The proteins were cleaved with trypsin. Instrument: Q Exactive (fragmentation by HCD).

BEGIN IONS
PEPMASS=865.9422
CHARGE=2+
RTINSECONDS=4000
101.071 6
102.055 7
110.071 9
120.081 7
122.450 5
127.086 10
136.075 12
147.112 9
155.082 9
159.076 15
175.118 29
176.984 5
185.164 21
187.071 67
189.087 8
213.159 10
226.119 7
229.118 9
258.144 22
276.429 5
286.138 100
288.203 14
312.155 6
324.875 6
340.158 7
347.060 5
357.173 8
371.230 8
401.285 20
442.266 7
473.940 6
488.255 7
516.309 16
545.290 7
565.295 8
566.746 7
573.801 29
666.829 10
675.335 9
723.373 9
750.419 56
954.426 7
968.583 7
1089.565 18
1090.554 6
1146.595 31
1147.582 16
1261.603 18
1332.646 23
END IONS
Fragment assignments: 175.12 y1, 288.20 y2, 401.29 y3, 516.31 y4, 750.42 y6, 1089.57 y9, 545.29 y9++, 1146.60 y10, 573.80 y10++, 1261.60 y11, 1332.65 y12, 666.83 y12++, 723.37 y13++, 187.07 b2, 286.14 b3, 488.26 y8-NH3++, 565.30 y10-NH3++, 159.08 a2, 258.14 a3, 127.09 int GP-CO, 155.08 int GP, 185.16 int VI-CO, 213.16 int VI, 226.12 int PQ, 229.12 int EV, 340.16 int PQN, 357.17 int IADG, 101.07 immonium Q, 102.06 immonium E, 110.07 immonium H
Proposed sequence: GEVIADGPQNPHDILR (high, 99%)
Elemental formula: C74H119N23O25; Matched intensity: 81%; Bond coverage: 11 of 15